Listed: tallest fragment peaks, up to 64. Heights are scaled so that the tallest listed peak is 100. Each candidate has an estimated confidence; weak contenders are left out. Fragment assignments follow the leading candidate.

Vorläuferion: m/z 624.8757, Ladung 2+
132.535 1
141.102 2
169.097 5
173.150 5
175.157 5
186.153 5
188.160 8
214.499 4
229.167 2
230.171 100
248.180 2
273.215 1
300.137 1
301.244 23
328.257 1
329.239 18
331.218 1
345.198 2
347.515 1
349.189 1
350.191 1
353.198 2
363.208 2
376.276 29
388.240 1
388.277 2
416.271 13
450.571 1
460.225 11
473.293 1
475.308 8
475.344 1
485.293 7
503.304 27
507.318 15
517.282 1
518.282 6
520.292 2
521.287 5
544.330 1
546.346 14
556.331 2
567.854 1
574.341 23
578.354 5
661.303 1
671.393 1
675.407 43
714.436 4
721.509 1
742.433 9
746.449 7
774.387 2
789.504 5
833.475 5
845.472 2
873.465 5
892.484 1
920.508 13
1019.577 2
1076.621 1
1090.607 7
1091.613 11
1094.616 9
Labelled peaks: y1 +K[TMT6plex] = 376.276 | y2 +M = 507.318 | y3 +A = 578.354 | y4 +P = 675.407 | y5 +A = 746.449 | y6 +S = 833.475 | y7 +S = 920.508 | b1 +[TMT6plex]-V = 329.239 | b2 +S = 416.271 | b3 +S = 503.304 | b4 +A = 574.341 | b5 +P = 671.393 | b6 +A = 742.433 | b7 +M = 873.465 | b3-H2O = 485.293 | b4-H2O = 556.331 | a1 = 301.244 | a2 = 388.277 | a3 = 475.308 | a4 = 546.346 | a6 = 714.436 | a7 = 845.472 | int(AP-CO) = 141.102 | int(AP) = 169.097 | int(PAM) = 300.137 | whole tag = 230.171
Potential peptides:
- [TMT6plex]-VSSAPAMK[TMT6plex] 99%
Modified residues: a TMT 6/10/11-plex tag on the N-terminus and a TMT 6/10/11-plex tag on K8 | Formula: C49[13C]8H99N11[15N]2O15S | Calculated monoisotopic mass: 1247.7313 Da | Bonds covered: 7 of 7 | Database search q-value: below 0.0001 | From protein: Synaptopodin-2 (Synpo2, Q91YE8) | Position in protein: 989-996 | Residues the ladder does not order: none

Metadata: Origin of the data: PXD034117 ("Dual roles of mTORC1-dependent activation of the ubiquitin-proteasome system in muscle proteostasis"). Sample from Mus musculus. Conditions of this sample: material: skeletal muscle. Digestion of the proteins employed trypsin. Instrument for these spectra: Q Exactive HF.